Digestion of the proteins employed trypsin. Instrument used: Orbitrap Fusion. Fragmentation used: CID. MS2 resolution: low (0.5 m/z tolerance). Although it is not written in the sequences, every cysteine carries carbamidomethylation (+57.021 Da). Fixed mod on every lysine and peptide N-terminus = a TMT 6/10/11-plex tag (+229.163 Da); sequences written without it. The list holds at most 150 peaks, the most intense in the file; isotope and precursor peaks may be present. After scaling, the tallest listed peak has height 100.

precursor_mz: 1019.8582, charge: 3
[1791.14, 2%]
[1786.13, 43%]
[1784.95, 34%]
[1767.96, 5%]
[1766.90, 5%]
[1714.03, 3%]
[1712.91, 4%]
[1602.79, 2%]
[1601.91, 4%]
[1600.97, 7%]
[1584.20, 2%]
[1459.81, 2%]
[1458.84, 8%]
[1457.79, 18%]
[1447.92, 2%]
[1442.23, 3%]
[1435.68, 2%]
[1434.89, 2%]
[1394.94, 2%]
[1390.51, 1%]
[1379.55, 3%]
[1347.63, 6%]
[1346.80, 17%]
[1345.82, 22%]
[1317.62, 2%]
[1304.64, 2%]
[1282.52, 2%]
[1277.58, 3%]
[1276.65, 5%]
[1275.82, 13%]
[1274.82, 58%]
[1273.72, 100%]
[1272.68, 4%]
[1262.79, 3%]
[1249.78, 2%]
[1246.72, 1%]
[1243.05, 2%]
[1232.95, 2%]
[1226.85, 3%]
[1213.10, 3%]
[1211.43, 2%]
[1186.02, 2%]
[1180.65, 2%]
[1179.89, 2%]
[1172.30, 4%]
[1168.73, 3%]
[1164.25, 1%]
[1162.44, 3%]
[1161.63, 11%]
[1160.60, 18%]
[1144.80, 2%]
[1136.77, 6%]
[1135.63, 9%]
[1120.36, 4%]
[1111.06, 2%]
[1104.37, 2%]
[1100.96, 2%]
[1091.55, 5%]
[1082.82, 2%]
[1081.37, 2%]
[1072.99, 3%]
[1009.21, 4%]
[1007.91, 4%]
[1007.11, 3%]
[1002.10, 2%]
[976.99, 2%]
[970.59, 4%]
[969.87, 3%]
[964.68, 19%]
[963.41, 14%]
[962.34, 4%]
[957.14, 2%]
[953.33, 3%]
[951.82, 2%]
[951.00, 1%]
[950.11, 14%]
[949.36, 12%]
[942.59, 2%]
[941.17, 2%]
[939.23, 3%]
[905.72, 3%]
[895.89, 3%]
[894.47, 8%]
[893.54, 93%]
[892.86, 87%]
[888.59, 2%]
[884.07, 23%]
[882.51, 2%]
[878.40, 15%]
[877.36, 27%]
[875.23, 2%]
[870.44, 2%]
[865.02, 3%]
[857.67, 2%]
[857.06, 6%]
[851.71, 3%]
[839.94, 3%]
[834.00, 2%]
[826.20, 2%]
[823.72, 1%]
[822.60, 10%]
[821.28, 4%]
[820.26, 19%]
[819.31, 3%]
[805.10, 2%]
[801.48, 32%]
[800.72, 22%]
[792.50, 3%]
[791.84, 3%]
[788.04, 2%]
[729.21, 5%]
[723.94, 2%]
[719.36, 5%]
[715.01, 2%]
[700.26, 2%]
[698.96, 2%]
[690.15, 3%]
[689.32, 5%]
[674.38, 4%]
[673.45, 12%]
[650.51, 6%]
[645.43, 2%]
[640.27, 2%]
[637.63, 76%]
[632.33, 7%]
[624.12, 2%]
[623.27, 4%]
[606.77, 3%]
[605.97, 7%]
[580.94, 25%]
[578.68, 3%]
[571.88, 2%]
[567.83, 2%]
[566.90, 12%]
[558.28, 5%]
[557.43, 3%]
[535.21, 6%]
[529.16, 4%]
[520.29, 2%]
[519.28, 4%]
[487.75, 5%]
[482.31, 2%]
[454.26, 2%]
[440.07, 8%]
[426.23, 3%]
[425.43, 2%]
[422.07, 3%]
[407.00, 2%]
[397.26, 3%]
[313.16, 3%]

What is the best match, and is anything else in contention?
ASMIGMGPWIPSPGTPLGDPFLAQMTR
P(correct): 99%

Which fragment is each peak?
y4: 535.21
y6: 719.36
y8: 963.41
y10: 1135.63
y12: 1345.82
y12++: 673.45
y13++: 723.94
y15: 1600.97
y15++: 800.72
y17: 1784.95
y17++: 892.86
y18++: 949.36
b3: 519.28
b4: 632.33
b5: 689.32
b6: 820.26
b7: 877.36
b9: 1160.60
b9++: 580.94
b10: 1273.72
b10++: 637.63
b12: 1457.79
b15: 1712.91
y17-H2O++: 884.07
b5 isotope: 690.15
b6 isotope: 821.28
b7 isotope: 878.40
y10 isotope: 1136.77
b9 isotope: 1161.63
b10 isotope: 1274.82
y12 isotope: 1346.80
b12 isotope: 1458.84
y15 isotope: 1601.91
b15 isotope: 1714.03
y17 isotope: 1786.13

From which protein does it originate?
Hydrogenase maturase HydE (PAPYR_4383, M4QSW6), residues 284 to 310.

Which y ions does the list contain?
y4, y6, y8, y10, y12, y13, y15, y17 and y18.

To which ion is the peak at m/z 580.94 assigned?
The peak at m/z 580.94 belongs to b9++, i.e. the first 9 residues (ASMIGMGPW), charge 2+.